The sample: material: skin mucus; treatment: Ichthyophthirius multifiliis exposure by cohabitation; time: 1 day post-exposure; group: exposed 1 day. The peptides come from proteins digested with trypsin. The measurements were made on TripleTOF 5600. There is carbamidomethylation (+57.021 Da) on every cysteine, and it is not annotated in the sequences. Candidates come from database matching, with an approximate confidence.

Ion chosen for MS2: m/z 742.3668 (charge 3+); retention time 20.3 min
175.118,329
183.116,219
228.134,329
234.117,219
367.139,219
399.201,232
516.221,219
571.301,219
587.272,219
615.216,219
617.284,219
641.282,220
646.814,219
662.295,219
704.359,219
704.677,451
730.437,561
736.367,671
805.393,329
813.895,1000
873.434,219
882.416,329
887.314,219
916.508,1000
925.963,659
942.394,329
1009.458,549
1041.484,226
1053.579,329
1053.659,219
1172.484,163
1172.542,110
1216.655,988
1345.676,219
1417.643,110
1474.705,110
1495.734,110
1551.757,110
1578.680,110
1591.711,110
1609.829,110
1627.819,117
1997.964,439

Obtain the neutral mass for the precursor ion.
In daltons, 2224.079, from (m/z − 1.00728) × 3.

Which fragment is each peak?
175.118,y1
916.508,y8
1053.579,y9
1216.655,y10
1345.676,y11
813.895,y14^2
882.416,y15^2
925.963,y16^2
1997.964,y17
228.134,b2
1009.458,b9
1551.757,y13-H2O
805.393,y14-NH3^2
873.434,y15-H2O^2
1578.680,b14-H2O
736.367,parent-H2O^3

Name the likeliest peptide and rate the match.
LNFSHGSHEYHGETIKNVR
P(correct): 99%

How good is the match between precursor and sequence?
The error is +0.5 ppm relative to the theoretical m/z of 742.3664.